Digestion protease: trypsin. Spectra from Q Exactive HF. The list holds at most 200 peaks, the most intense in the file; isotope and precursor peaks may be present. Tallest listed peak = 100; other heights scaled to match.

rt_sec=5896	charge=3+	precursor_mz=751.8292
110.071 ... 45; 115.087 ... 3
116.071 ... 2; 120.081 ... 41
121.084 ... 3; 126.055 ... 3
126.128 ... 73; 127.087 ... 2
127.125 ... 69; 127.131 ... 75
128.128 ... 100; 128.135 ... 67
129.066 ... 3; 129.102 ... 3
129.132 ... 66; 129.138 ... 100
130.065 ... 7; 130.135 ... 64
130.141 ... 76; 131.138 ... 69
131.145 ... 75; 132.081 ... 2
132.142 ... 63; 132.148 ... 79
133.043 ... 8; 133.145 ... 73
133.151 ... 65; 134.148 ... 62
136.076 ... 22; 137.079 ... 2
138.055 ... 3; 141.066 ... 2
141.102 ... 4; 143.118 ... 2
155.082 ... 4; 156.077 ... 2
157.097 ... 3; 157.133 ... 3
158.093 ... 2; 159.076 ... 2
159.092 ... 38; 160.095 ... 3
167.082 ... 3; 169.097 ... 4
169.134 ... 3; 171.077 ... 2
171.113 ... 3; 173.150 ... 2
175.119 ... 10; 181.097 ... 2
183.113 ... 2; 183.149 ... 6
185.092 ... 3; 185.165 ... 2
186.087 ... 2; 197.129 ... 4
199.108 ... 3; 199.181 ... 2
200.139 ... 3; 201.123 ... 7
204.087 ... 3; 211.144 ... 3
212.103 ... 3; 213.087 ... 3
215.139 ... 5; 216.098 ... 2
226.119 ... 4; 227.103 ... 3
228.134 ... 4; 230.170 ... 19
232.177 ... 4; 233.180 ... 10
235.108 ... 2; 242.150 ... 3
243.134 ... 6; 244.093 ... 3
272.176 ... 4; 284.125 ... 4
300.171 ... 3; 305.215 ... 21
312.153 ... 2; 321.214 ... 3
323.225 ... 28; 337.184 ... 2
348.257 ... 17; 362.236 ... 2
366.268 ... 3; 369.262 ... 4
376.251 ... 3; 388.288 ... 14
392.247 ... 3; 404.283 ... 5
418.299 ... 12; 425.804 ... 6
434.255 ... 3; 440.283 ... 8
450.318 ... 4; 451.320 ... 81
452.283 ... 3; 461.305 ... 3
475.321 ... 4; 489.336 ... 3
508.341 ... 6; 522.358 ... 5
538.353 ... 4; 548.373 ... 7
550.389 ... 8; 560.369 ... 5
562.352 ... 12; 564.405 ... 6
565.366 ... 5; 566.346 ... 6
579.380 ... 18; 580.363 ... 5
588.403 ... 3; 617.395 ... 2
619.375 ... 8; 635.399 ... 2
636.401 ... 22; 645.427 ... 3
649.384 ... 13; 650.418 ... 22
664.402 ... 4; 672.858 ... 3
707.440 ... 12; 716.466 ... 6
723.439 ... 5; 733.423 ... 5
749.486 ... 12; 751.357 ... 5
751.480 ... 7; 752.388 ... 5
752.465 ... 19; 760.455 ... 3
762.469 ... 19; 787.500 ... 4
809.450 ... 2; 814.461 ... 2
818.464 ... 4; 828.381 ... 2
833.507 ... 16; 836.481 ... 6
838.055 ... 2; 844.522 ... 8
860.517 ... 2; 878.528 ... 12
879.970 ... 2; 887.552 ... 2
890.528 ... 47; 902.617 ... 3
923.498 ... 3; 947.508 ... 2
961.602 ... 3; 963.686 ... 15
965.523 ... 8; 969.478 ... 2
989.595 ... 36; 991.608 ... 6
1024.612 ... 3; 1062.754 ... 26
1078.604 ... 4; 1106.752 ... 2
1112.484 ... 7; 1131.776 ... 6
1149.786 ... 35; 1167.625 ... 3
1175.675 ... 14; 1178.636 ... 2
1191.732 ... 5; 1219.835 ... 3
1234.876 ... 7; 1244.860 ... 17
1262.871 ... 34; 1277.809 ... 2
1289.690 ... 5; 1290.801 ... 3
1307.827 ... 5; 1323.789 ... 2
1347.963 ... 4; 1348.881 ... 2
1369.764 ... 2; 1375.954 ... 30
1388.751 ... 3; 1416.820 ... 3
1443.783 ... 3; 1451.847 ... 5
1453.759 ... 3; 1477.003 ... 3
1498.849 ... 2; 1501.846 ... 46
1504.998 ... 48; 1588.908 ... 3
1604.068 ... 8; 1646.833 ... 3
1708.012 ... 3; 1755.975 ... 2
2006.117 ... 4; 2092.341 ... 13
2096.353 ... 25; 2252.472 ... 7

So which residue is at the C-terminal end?
Lysine, symbol K.

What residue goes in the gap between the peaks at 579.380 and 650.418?
The two peaks differ by 71.038; this matches alanine (A), residue mass 71.037.

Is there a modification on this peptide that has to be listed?
Yes, specifically a TMTpro tag on the N-terminus, a TMTpro tag on K1 and a TMTpro tag on K12.

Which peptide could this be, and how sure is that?
1. (tmtpro)-K(tmtpro)ILVSLIEVAQK(tmtpro) (0.99)

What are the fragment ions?
451.320 is y1 | 579.380 is y2 | 650.418 is y3 | 749.486 is y4 | 878.528 is y5 | 991.608 is y6 | 1191.732 is y8 | 1290.801 is y9 | 369.262 is b1++ | 425.804 is b2++ | 963.686 is b3 | 1062.754 is b4 | 1149.786 is b5 | 1262.871 is b6 | 1375.954 is b7 | 1504.998 is b8 | 1604.068 is b9 | 838.055 is b10++ | 562.352 is y2-NH3 | 860.517 is y5-H2O | 1131.776 is b5-H2O | 1244.860 is b6-H2O | 1234.876 is a6 | 1347.963 is a7 | 1477.003 is a8 | 305.215 is intact tag | 126.128 is tag reporter | 127.125 is tag reporter | 127.131 is tag reporter | 128.128 is tag reporter | 128.135 is tag reporter | 129.132 is tag reporter | 129.138 is tag reporter | 130.135 is tag reporter | 130.141 is tag reporter | 131.138 is tag reporter | 131.145 is tag reporter | 132.142 is tag reporter | 132.148 is tag reporter | 133.145 is tag reporter | 133.151 is tag reporter | 134.148 is tag reporter

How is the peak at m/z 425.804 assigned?
The peak at m/z 425.804 is the ion b2++, which here means the first 2 residues (KI), charge 2+.